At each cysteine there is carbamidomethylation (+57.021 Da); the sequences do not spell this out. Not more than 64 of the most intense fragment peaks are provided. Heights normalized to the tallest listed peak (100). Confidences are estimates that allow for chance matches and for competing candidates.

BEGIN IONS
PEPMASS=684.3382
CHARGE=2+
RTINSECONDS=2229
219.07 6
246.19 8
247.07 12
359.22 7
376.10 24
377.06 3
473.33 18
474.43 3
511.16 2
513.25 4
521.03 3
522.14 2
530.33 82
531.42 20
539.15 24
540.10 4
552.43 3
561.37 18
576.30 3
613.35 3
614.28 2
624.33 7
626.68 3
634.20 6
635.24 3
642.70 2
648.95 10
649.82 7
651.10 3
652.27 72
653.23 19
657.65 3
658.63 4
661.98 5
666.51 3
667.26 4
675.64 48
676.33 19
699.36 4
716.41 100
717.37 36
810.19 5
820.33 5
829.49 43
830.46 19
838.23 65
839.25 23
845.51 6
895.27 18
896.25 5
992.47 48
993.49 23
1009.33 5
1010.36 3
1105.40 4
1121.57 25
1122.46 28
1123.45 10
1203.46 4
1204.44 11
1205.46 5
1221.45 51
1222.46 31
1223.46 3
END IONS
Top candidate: DMEYLWGNLVK
ID confidence: 0.99
Calculated monoisotopic mass: 1366.6591 Da
Precursor mass error: +2.0 ppm
Explained intensity: 91%
Precursor neutral mass: 1366.662 Da
Fragment assignments:
246.19  y2
359.22  y3
473.33  y4
530.33  y5
716.41  y6
829.49  y7
992.47  y8
1121.57  y9
561.37  y9++
247.07  b2
376.10  b3
539.15  b4
652.27  b5
838.23  b6
895.27  b7
1009.33  b8
1122.46  b9
1221.45  b10
513.25  y5-NH3
699.36  y6-NH3
634.20  b5-H2O
820.33  b6-H2O
1105.40  b9-NH3
1203.46  b10-H2O
1204.44  b10-NH3
219.07  a2
511.16  a4
624.33  a5
675.64  precursor-H2O++
377.06  b3 13C
474.43  y4 13C
531.42  y5 13C
540.10  b4 13C
635.24  b5-H2O 13C
653.23  b5 13C
717.37  y6 13C
830.46  y7 13C
839.25  b6 13C
896.25  b7 13C
993.49  y8 13C
1010.36  b8 13C
1123.45  b9 13C
1205.46  b10-NH3 13C
1222.46  b10 13C

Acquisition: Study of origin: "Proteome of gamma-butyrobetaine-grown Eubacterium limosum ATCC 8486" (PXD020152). Sample source (organism): Eubacterium limosum. Enzyme used for proteolysis: trypsin. These spectra were measured on Orbitrap Fusion. Expect fragment mass errors of up to 0.5 m/z.